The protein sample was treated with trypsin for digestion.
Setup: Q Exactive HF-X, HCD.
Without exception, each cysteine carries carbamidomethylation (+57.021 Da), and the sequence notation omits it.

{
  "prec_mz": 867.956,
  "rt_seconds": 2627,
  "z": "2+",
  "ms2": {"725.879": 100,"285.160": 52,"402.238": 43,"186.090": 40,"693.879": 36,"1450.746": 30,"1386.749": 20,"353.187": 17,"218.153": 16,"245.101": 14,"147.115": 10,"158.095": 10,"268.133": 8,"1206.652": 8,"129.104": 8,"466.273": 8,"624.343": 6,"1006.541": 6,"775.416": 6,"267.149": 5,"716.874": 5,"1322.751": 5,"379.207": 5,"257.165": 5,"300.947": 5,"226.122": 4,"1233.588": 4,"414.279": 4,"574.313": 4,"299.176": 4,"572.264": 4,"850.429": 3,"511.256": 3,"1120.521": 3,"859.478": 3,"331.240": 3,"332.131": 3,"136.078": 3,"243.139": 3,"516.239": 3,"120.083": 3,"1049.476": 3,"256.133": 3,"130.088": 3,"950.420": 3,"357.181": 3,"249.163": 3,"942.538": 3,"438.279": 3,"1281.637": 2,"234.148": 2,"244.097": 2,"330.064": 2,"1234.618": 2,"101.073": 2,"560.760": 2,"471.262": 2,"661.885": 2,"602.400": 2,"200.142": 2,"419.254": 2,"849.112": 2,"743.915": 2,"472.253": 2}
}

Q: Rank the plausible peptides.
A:
1) NAVPM[+15.9949]SIM[+15.9949]EQTVAIAK, 99%

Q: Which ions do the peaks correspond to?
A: 101.073 (Imm-Q) | 129.104 (y1-H2O) | 130.088 (y1-NH3) | 147.115 (y1) | 158.095 (a2) | 186.090 (b2) | 200.142 (y2-H2O) | 218.153 (y2) | 245.101 (internal PM[+15.9949]) | 257.165 (a3) | 267.149 (b3-H2O) | 268.133 (b3-NH3) | 285.160 (b3) | 331.240 (y3) | 332.131 (internal PM[+15.9949]S) | 602.400 (y6) | 693.879 (y13-CH4SO(2+)) | 716.874 (y13-H2O(2+)) | 725.879 (y13(2+)) | 775.416 (y14(2+)) | 942.538 (y9-CH4SO) | 1006.541 (y9) | 1206.652 (y11) | 1386.749 (y13-CH4SO) | 1450.746 (y13)

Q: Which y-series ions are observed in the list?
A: y1, y2, y3, y6, y9, y11, y13 and y14.

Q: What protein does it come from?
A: Cof-type HAD-IIB family hydrolase (BTBSAS_90003, A0A1D2LPH8, Brochothrix thermosphacta), residues 86 to 101.

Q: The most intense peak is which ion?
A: Assignment for m/z 725.879: y13(2+), i.e. the last 13 residues (PMSIMEQTVAIAK), charge 2+.

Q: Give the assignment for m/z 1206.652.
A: m/z 1206.652 is labelled y11, which refers to the last 11 residues (SIMEQTVAIAK), charge 1+.